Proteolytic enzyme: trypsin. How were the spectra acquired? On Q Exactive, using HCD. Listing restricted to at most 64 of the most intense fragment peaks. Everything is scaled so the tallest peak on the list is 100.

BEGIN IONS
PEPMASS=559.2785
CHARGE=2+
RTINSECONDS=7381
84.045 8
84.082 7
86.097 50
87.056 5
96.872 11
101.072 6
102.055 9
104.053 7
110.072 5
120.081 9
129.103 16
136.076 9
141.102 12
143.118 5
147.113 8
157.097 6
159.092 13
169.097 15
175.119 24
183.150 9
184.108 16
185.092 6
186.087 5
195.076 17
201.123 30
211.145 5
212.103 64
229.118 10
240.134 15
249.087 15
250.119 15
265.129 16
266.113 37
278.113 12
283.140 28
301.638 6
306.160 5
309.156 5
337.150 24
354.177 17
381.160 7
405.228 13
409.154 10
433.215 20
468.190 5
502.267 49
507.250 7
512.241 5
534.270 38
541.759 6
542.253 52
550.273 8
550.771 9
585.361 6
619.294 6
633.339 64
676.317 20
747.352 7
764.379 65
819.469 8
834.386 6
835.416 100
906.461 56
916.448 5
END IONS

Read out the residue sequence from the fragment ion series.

A neutral mass of 1116.542 Da follows from the precursor at m/z 559.2785 with charge 2+.

Series: y; read from: C-terminus; start: water plus a proton (19.018):
y1 175.119: +156.101 = R
y2 306.160: +131.041 = M
y3 405.228: +99.068 = V
y4 534.270: +129.042 = E
y5 633.339: +99.069 = V
y6 764.379: +131.040 = M
y7 835.416: +71.037 = A
y8 906.461: +71.045 = A
Going from the last y ion to the whole peptide (MH+): 211.09 = a gap, perhaps N + P

b ladder (N-terminus first), start = proton (1.007):
b2 212.103: +211.096 = a gap, perhaps N + P
b3 283.140: +71.037 = A
b4 354.177: +71.037 = A

The steps fix (211.096 Da)AAMVEVMR, where a mass stands for residues that they leave open.

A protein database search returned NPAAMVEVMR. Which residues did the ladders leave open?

NP weighs 211.096, for the gap of 211.096.
Calculated mass 1116.542 Da; observed 1116.542 Da.

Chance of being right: 0.99
Assignments:
y1 +R: 175.119
y2 +M: 306.160
y3 +V: 405.228
y4 +E: 534.270
y5 +V: 633.339
y6 +M: 764.379
y7 +A: 835.416
y8 +A: 906.461
b2 +NP: 212.103
b3 +A: 283.140
b4 +A: 354.177
y6-NH3: 747.352
b2-NH3: 195.076
b3-H2O: 265.129
b3-NH3: 266.113
b4-NH3: 337.150
b5-NH3: 468.190
a1: 87.056
a2: 184.108
prec-H2O++: 550.273
int(PA-CO): 141.102
int(PA): 169.097
int(PAA): 240.134
E-H2O immonium: 84.045
E immonium: 102.055
M immonium: 104.053
prec-H2O++ M+1: 550.771
Likely also present: DLGTEAQESAGWGSNR (3+, m/z 559.92): b2 229.118, y4 433.215, y5 619.294, y6 676.317, y8 834.386